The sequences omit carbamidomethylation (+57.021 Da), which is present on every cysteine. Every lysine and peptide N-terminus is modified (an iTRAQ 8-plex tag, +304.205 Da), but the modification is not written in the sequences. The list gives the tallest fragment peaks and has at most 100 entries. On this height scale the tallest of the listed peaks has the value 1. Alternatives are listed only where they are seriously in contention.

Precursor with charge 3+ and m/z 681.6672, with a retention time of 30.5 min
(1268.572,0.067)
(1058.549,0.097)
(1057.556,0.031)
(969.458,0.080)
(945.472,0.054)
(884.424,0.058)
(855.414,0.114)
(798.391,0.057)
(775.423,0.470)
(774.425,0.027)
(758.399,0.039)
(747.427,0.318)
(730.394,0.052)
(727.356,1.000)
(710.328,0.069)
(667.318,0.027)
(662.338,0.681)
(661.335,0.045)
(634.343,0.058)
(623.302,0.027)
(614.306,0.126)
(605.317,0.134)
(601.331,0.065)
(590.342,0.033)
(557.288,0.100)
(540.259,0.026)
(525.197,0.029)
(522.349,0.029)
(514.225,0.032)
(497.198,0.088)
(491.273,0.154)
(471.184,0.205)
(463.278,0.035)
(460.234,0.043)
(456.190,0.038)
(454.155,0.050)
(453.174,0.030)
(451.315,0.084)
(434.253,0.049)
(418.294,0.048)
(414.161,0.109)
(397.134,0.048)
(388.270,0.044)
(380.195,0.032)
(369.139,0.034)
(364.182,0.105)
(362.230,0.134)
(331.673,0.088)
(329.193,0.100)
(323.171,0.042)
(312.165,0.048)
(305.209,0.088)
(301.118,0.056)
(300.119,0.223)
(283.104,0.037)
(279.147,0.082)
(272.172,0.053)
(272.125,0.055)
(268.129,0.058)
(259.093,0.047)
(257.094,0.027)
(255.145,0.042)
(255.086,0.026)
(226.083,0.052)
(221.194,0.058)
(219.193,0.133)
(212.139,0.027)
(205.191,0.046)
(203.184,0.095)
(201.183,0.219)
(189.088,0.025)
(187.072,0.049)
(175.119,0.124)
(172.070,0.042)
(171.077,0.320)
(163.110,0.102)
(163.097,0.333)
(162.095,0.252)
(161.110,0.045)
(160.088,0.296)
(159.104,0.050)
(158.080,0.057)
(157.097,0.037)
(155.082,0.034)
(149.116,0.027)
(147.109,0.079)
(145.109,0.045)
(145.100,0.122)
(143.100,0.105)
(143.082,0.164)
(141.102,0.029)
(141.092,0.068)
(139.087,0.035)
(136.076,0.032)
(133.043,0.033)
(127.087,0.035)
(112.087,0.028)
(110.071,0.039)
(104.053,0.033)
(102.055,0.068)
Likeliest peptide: GENGLP[Oxidation]GENGAP[Oxidation]GPMGPR
Posterior probability: 70%
Also possible: other [30%]
Peak assignments:
727.36  y7+
662.34  b4+
775.42  b5+
171.08  internal-P[Oxidation]G
747.43  a5+
300.12  internal-P[Oxidation]GE
471.18  internal-P[Oxidation]GENG
143.08  internal-P[Oxidation]G-CO
491.27  b2+
605.32  b3+
362.23  b1+
614.31  y6+
175.12  y1+
855.41  y9+
414.16  internal-P[Oxidation]GEN
364.18  y7++
329.19  y3+
557.29  y5+
279.15  y5++
969.46  y10+
710.33  y7-NH3+
102.06  E immonium
1268.57  y13+
268.13  internal-P[Oxidation]GP
634.34  a4+
798.39  y8+
272.17  y2+
187.07  internal-GE
312.17  y3-NH3+
460.23  y4+
172.07  internal-NG
255.15  y2-NH3+
758.40  b5-NH3+
456.19  internal-P[Oxidation]GPMG
463.28  a2+
127.09  internal-GP-CO
155.08  internal-GP
104.05  M immonium
112.09  R-NH3 immonium
540.26  y5-NH3+

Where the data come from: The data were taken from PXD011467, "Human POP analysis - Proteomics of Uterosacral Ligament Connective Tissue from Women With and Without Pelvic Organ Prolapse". The sample was obtained from Homo sapiens. Digestion of the proteins employed trypsin. MS/MS acquired on Q Exactive.